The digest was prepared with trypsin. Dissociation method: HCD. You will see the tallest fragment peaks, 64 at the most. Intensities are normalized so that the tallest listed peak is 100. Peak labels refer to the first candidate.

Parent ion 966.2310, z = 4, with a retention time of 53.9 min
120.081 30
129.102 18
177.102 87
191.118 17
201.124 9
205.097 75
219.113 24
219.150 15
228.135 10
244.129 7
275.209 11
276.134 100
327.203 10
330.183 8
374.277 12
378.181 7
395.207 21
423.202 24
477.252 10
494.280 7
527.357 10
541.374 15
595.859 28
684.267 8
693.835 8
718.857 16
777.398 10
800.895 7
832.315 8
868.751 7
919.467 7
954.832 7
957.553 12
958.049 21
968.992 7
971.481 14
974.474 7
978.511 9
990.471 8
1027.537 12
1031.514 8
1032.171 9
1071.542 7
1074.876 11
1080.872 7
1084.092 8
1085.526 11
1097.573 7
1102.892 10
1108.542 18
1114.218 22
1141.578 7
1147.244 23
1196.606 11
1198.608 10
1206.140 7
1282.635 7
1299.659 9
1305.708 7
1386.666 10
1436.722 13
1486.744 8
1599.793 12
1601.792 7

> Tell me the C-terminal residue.
K, that is, lysine.

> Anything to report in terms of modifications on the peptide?
Yes, as follows: carbamidomethylation on C29.

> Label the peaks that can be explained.
y_2: 275.209
y_3: 374.277
y_6: 777.398
y_8: 971.481
y_9: 1085.526
y_10: 1198.608
y_11: 1299.659
y_12: 1436.722
y_12^2+: 718.857
y_13: 1599.793
y_17^2+: 1027.537
y_18^2+: 1084.092
y_22^2+: 1305.708
y_24^3+: 954.832
y_26^3+: 1031.514
y_28^3+: 1114.218
y_29^3+: 1147.244
b_2: 205.097
b_3: 276.134
b_4: 423.202
y_1-H2O: 129.102
y_11-NH3: 1282.635
y_15-H2O^2+: 919.467
y_16-H2O^2+: 968.992
a_2: 177.102
a_4: 395.207
internal-FA-CO: 191.118
internal-VT: 201.124
internal-FA: 219.113
internal-VQ: 228.135
internal-DK: 244.129
internal-VVQ: 327.203
imm F: 120.081

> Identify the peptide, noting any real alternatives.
{"GFAFVTFDDHDTVDKIVVQKYHTINGHNC[+57.0215]EVKK": "firm"}

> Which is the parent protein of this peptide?
Heterogeneous nuclear ribonucleoprotein A3 (HNRNPA3, P51991), residues 168 to 200.